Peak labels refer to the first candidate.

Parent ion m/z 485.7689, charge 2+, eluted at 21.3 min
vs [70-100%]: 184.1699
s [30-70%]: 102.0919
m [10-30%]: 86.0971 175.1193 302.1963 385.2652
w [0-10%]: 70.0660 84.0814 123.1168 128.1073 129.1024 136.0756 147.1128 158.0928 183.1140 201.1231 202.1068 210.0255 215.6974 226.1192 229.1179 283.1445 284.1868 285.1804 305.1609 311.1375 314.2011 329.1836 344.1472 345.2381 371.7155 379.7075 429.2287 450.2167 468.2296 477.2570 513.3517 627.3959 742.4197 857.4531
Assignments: 175.1193 y1, 513.3517 y4, 627.3959 y5, 314.2011 y5 2+, 742.4197 y6, 371.7155 y6 2+, 857.4531 y7, 429.2287 y7 2+, 229.1179 b2, 344.1472 b3, 158.0928 y1-NH3, 201.1231 a2, 477.2570 parent-NH3 2+, 70.0660 P immonium, 84.0814 K-NH3 immonium, 86.0971 L/I immonium
Interpretation: LDDNKPLR
Match probability: 99%
Cleavages seen: 5 of 7

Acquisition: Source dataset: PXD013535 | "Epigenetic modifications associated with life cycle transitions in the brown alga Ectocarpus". Source species: Ectocarpus siliculosus. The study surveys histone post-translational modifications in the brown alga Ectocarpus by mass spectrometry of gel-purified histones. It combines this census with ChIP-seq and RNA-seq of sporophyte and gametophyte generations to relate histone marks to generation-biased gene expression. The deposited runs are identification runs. Sample conditions: strain: Ec32; material: histones from isolated nuclei; extract: acid-extracted histones, SDS-PAGE gel band, protease digest. Digest: trypsin. Spectra from Q Exactive HF-X, fragmentation method HCD.